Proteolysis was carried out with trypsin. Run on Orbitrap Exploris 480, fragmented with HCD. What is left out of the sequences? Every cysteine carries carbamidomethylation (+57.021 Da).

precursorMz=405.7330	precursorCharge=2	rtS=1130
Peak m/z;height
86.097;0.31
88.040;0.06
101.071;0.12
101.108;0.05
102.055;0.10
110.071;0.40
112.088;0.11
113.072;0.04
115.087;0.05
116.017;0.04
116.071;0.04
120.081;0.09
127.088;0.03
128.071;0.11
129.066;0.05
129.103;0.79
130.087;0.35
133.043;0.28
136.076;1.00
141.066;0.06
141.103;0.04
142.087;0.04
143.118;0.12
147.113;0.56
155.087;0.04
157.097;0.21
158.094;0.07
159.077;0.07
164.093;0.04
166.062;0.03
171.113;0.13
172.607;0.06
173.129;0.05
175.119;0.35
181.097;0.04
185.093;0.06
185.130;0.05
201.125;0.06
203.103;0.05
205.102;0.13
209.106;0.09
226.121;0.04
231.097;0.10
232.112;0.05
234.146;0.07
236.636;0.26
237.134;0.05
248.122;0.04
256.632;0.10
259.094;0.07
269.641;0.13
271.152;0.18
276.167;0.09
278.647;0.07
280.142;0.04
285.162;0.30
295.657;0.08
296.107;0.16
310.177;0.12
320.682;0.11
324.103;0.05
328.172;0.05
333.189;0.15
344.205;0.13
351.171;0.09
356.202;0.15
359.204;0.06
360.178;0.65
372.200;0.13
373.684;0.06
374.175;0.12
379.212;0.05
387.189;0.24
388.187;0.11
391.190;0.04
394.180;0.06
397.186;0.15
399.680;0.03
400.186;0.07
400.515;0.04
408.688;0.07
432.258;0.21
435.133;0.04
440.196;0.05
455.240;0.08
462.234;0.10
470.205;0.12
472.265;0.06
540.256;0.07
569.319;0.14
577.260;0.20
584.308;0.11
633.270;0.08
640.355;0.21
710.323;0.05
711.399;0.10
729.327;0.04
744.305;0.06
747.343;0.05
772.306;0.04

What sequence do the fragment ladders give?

Neutral mass 809.451 Da (precursor m/z 405.7330, 2+).

Beginning at water plus a proton (19.018), read the y ions from the C-terminus:
y1 175.119: +156.101 = R
y2 276.167: +101.048 = T
y3 333.189: +57.022 = G
y4 432.258: +99.069 = V
y5 569.319: +137.061 = H
y6 640.355: +71.036 = A
y7 711.399: +71.044 = A
MH+ - last y ion: 99.06 = V

b ions, from the N-terminus, starting at a proton (1.007):
b2 171.113: +170.106 = possibly A + V, or G + L/I
b4 379.212: +208.099 = possibly A + H

VAAHVGTR, calculated mass 809.451 Da, is the peptide that was matched.

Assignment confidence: 99%
Peak identities: immonium H 110.07 | immonium R-17 112.09 | a2 143.12 | y1-17 158.09 | b2 171.11 | y1 175.12 | y2 276.17 | int AAH 280.14 | y5^2 285.16 | y6^2 320.68 | y3 333.19 | y7^2 356.20 | b4 379.21 | y4 432.26 | y5 569.32 | y6 640.36 | y7 711.40